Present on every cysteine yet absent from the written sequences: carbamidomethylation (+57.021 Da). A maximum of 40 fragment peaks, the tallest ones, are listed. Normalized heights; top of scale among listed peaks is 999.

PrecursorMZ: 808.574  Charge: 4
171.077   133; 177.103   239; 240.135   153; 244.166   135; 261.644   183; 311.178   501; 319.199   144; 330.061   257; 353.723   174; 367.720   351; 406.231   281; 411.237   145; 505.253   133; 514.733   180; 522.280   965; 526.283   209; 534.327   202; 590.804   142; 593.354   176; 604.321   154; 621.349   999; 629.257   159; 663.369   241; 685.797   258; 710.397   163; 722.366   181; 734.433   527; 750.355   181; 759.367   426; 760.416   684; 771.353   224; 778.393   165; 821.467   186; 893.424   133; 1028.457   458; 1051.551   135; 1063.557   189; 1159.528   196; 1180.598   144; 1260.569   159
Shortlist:
#1 KQQHVISTEEGDM[+15.9949]M[+15.9949]ETNS[+79.9663]T[+79.9663]DDEKSTAK (prob. 0.70)
#2 KQQHVISTEEGDM[+15.9949]M[+15.9949]ET[+79.9663]NS[+79.9663]TDDEKSTAK (prob. 0.20)
#3 KQQHVISTEEGDM[+15.9949]M[+15.9949]ET[+79.9663]NST[+79.9663]DDEKSTAK (prob. 0.10)
Localization is not certain.
Neutral mass: 3230.267 Da
Matched peaks, assuming the first:
319.199	y(3)
406.231	y(4)
534.327	y(5)
663.369	y(6)
778.393	y(7)
893.424	y(8)
522.280	b(4)
261.644	b(4)²⁺
621.349	b(5)
311.178	b(5)²⁺
734.433	b(6)
367.720	b(6)²⁺
821.467	b(7)
411.237	b(7)²⁺
1051.551	b(9)
526.283	b(9)²⁺
1180.598	b(10)
590.804	b(10)²⁺
629.257	y(11)-H3PO4²⁺
240.135	b(2)-NH3
505.253	b(4)-NH3
604.321	b(5)-NH3
593.354	a(5)

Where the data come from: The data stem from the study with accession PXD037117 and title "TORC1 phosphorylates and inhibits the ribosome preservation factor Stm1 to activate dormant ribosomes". Species in the dataset: Saccharomyces cerevisiae and Homo sapiens. Sample conditions: extract: phosphopeptides (Fe(III)-IMAC enrichment). Spectrometer: Orbitrap Fusion Lumos.